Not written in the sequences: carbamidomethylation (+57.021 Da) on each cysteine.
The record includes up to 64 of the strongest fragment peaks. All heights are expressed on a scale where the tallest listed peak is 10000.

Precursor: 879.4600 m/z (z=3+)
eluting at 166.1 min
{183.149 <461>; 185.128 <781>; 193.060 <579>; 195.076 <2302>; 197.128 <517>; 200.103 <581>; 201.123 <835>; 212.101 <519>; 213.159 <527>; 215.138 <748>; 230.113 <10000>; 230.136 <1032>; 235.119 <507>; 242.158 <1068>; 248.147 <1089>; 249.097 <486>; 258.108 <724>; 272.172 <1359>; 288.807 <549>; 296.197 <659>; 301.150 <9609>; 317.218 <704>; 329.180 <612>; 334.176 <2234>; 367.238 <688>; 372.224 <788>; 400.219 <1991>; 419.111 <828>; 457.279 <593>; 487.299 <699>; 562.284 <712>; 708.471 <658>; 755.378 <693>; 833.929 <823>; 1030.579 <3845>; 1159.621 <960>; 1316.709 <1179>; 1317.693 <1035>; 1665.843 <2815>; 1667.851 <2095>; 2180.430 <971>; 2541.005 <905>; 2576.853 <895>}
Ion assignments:
* 272.172 = y2 +PR
* 487.299 = y4 +SK
* 1030.579 = y8
* 1316.709 = y11 +GTQ
* 1665.843 = y14 +PHD
* 230.113 = b2 +TQ
* 301.150 = b3 +A
* 400.219 = b4 +V
* 212.101 = b2-H2O
* 372.224 = a4
* 197.128 = LT-H2O internal
* 200.103 = QA internal
* 201.123 = TV internal
* 213.159 = VL internal
* 215.138 = LT internal
* 235.119 = PH internal
* 258.108 = QE internal
* 329.180 = TVQ internal
Matches:
* TQAVLTVQEPHDGTQPWFISKPR with an M+1 precursor, probability 90%
Modified residues: none | Calculated mass: 2634.3554 Da | Cleavages seen: 8 of 22 | From protein: Myosin light chain kinase, smooth muscle (MYLK, Q15746) | Taxon: Homo sapiens | Neutral mass: 2635.358 Da (M+1 peak)

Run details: Sample organism: Homo sapiens. The sample: method: SILAC spike-in standard, Q Exactive LC-MS/MS. enzyme=trypsin. The fragments were produced by HCD.